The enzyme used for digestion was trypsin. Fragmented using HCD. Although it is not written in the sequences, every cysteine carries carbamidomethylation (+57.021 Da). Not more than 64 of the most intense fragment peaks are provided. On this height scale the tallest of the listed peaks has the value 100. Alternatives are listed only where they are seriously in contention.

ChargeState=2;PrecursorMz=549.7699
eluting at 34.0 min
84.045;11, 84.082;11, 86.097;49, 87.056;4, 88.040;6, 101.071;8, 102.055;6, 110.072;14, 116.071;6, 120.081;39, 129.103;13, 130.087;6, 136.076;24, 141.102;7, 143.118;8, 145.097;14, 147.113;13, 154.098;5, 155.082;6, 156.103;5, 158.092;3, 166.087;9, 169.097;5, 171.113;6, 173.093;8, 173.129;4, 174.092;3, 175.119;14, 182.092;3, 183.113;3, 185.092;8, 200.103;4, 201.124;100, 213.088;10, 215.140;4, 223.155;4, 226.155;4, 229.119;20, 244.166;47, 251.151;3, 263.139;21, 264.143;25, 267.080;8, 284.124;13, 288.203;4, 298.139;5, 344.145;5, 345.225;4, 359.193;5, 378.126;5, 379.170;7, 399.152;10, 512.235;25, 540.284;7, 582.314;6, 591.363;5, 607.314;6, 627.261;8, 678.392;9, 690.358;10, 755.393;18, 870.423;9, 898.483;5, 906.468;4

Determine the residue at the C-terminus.
The residue is lysine (K).

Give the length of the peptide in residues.
The peptide has 10 residues.

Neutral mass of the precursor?
Computed: 1097.525 Da. Method: (m/z − 1.00728) × 2.

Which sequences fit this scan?
DIDPADIDPK 99%

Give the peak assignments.
a(2)	201.12
Imm-L/I	86.10
y(2)	244.17
b(5)	512.24
b(2)	229.12
y(7)	755.39
y(1)	147.11
DPA internal	284.12
y(1)-H2O	129.10
Imm-K-NH3	84.08
DP internal	213.09
DPAD internal	399.15
y(8)	870.42
DP-CO internal	185.09
b(6)	627.26
PA-CO internal	141.10
a(1)	88.04
y(1)-NH3	130.09
b(3)	344.15
PA internal	169.10
y(3)	359.19
y(2)-H2O	226.16

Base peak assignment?
The peak at m/z 201.124 is a(2): the first 2 residues (DI), charge 1+, minus CO.

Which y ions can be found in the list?
y1, y2, y3, y7 and y8.